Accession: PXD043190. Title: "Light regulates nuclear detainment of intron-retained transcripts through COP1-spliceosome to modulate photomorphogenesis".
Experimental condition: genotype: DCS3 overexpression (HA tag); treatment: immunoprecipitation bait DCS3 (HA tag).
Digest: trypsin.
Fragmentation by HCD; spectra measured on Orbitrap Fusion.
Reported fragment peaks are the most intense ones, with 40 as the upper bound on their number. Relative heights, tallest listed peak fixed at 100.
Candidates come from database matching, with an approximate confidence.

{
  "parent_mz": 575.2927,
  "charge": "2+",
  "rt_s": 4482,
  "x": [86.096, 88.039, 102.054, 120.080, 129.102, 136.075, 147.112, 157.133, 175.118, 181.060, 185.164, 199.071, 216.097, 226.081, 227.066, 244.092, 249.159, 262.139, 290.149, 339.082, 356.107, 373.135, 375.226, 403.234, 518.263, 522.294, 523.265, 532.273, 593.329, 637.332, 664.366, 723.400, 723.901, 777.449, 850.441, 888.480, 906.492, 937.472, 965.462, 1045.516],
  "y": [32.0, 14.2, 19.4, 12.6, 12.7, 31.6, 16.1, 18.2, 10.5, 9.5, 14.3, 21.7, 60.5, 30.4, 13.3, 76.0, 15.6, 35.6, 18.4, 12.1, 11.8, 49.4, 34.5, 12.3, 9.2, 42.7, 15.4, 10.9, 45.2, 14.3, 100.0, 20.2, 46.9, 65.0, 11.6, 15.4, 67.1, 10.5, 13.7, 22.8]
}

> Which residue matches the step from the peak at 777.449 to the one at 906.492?
Gap 129.043: glutamate (E), residue mass 129.043.

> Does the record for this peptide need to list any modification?
No modification to report.

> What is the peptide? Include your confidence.
1. NEEIAAFLDK (prob. 99%)

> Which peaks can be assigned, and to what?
[(86.096, "imm(L/I)"), (88.039, "imm(D)"), (102.054, "imm(E)"), (120.080, "imm(F)"), (129.102, "y1-H2O"), (147.112, "y1"), (216.097, "a2"), (226.081, "b2-H2O"), (227.066, "b2-NH3"), (244.092, "b2"), (262.139, "y2"), (290.149, "AAF internal"), (356.107, "b3-NH3"), (373.135, "b3"), (375.226, "y3"), (403.234, "IAAF internal"), (522.294, "y4"), (593.329, "y5"), (664.366, "y6"), (777.449, "y7"), (888.480, "y8-H2O"), (906.492, "y8")]

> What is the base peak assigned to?
Peak at m/z 664.366, assigned y6: the last 6 residues (AAFLDK), charge 1+.

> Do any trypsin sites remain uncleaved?
Zero.